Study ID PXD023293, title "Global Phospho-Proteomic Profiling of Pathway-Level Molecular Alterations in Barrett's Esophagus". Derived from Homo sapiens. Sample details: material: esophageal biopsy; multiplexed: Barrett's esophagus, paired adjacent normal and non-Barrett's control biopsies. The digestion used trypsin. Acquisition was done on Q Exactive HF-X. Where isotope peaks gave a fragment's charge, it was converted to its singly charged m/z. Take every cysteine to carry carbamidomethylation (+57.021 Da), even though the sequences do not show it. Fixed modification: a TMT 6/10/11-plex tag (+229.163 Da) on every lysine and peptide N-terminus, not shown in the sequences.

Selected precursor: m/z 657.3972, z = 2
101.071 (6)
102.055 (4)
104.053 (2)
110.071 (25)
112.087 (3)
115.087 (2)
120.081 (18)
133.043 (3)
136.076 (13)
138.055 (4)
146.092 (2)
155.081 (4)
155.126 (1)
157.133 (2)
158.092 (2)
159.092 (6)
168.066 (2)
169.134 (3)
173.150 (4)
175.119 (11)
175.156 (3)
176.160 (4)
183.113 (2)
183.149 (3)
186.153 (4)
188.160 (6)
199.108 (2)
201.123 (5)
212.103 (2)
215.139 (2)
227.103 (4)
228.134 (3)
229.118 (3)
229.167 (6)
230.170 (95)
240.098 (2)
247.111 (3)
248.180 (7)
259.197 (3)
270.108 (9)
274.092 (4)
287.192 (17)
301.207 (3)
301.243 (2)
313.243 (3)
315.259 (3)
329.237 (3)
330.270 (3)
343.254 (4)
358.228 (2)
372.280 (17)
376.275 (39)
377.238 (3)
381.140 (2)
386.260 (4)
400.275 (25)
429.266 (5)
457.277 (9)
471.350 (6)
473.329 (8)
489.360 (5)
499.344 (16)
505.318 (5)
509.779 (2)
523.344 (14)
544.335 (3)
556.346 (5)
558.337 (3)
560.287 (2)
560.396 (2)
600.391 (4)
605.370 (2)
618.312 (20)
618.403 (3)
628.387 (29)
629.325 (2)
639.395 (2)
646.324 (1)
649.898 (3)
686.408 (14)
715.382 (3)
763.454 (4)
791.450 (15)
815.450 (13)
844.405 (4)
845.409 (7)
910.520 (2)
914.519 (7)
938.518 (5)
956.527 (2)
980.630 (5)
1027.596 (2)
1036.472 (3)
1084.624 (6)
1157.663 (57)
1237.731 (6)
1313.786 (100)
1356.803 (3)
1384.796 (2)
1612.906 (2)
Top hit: GLVEYFK
Certainty: almost certain
Modifications: only the fixed ones; Elemental formula: C58[13C]8H102N10[15N]2O15; Calculated mass: 1312.7797 Da; Precursor mass error: +0.1 ppm; Explained intensity: 56%; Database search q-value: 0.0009; Source protein: Atlastin-1 (ATL1, Q8WXF7); Position in protein: 324-330; Order taken from the database: none
Ion assignments: E immonium 102.055 | F immonium 120.081 | Y immonium 136.076 | tag ion 230.170 | a1 259.197 | b1 287.192 | a2 372.280 | y1 376.275 | b2 400.275 | a3 471.350 | b3 499.344 | y2 523.344 | a4 600.391 | b4 628.387 | y3 686.408 | a5 763.454 | b5 791.450 | y4 815.450 | a6 910.520 | y5 914.519 | b6 938.518 | y6 1027.596 | prec 1313.786